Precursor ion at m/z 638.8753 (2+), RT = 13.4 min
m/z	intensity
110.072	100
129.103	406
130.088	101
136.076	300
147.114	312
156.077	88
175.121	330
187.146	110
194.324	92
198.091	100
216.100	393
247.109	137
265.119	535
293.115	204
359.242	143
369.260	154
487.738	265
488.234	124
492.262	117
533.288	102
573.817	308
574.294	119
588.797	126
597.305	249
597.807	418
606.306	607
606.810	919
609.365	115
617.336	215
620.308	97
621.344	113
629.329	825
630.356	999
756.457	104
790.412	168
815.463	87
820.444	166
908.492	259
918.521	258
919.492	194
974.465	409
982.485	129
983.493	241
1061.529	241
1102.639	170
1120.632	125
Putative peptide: VLRYKEELAR
Probability: 90%
Next best: none found
PTMs: none
Elemental formula: C57H97N17O16
Calculated mass: 1275.7299 Da
Precursor error: +4.8 ppm
Explained intensity: 24%
Bonds covered: 4 of 9
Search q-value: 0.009
Fragment annotation: 630.36 is precursor-17^2, 175.12 is y(1), 136.08 is Imm-Y, 908.49 is y(7), 918.52 is b(7), 617.34 is y(5), 1102.64 is b(9), 369.26 is b(3), 359.24 is y(3)

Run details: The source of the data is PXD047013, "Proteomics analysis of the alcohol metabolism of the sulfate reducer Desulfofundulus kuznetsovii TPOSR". The sample was obtained from Desulfofundulus sp. TPOSR. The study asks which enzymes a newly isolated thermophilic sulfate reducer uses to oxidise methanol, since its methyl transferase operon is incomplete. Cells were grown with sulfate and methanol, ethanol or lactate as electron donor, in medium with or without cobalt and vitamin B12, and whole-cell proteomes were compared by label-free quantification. Recorded for this sample: strain: TPOSR (DSM 110707); genome: GCF_011393055.1; material: cells; treatment: lactate (20 mM) as electron donor; time: mid-exponential phase. Digestion: trypsin. Instrument: Orbitrap Exploris 480; fragmentation: HCD.